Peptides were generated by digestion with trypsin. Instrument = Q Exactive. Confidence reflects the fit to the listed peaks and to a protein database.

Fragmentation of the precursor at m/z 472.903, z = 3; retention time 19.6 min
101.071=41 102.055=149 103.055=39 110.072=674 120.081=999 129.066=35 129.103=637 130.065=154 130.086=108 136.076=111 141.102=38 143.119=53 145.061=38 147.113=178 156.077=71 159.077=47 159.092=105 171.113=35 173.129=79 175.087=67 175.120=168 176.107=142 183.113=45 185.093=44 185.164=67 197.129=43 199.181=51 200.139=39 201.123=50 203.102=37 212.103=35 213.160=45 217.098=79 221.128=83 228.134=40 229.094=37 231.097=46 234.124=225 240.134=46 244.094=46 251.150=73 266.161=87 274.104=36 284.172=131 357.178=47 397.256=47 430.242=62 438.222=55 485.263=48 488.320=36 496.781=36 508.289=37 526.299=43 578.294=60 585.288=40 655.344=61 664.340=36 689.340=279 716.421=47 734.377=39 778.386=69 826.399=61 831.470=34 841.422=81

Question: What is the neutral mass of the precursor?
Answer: The value is 1415.687 Da, the product of (m/z − 1.00728) and 3.

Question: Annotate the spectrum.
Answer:
y1+ 147.113
y2+ 284.172
y3+ 397.256
y4+ 526.299
y5+ 655.344
y6+ 841.422
y7++ 485.263
y9++ 578.294
y1-H2O+ 129.103
y1-NH3+ 130.086
y2-H2O+ 266.161
y4-H2O+ 508.289
a2+ 234.124
internal-IH 251.150
imm. E 102.055
imm. H 110.072
imm. F 120.081
imm. W 159.092

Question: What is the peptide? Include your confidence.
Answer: NFGEKWEEIHK [confident]

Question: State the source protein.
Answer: Sortilin (Sort1, Q6PHU5), residues 242 to 252.

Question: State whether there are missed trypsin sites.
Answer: Count: 1. Location: after K5.

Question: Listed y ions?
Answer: y1, y2, y3, y4, y5, y6, y7 and y9.